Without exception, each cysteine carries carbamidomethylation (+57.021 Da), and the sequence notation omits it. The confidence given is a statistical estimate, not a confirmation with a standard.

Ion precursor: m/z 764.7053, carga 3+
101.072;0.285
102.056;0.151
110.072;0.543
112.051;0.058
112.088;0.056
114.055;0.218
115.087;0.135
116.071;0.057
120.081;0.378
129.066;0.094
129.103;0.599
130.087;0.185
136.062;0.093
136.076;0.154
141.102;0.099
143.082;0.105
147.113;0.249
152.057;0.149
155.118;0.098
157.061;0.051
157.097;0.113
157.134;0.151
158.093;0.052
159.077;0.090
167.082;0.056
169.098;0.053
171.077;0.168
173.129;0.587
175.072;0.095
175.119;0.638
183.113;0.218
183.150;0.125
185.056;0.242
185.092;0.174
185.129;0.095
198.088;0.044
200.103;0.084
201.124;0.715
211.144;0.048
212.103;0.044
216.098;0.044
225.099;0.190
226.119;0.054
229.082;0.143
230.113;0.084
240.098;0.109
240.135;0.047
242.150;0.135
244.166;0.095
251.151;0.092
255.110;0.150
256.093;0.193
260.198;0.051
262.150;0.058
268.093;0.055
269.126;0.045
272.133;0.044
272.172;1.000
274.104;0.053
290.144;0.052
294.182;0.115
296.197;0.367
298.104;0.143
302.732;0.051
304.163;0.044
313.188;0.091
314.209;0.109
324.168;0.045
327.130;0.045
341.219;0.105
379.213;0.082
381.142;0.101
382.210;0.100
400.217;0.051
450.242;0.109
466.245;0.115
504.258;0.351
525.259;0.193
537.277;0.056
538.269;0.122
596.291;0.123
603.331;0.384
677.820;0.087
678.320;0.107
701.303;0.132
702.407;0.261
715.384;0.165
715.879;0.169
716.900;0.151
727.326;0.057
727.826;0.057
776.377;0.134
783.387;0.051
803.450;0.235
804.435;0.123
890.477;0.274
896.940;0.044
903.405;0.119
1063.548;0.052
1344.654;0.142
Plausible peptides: {"LSLAGAIHSPDNQSTVVYS[Phospho]PR": 0.99}
Formula: C96H155N28O35P | Matched intensity: 43% | Observed mass: 2291.094 Da
Fragment annotation: y2 272.172, b2 201.124, y1 175.119, a2 173.129, imm H 110.072, y5-H3PO4 603.331, b3-H2O 296.197, y4-H3PO4 504.258, imm Q 101.072, y8-H3PO4 890.477, y7-H3PO4 803.450, b2-H2O 183.113, imm Y 136.076, y12-H3PO4 1344.654, internal LAG 242.150, y5 701.303, b3 314.209, internal LAGA 313.188, internal AGA 200.103, internal GAIH 379.213, imm R-NH3 112.088, y1-NH3 158.093, internal PDN 327.130

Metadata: The sample was prepared from Neurospora crassa. The sample: strain: FGSC 2489; genotype: wild type; medium: Vogel's salts, pre-grown on 2% sucrose; treatment: D-galacturonic acid + L-rhamnose; dose: 1 mM each; time: 2 minute; extract: IMAC phosphopeptide enrichment. What were the spectra measured on? Q Exactive.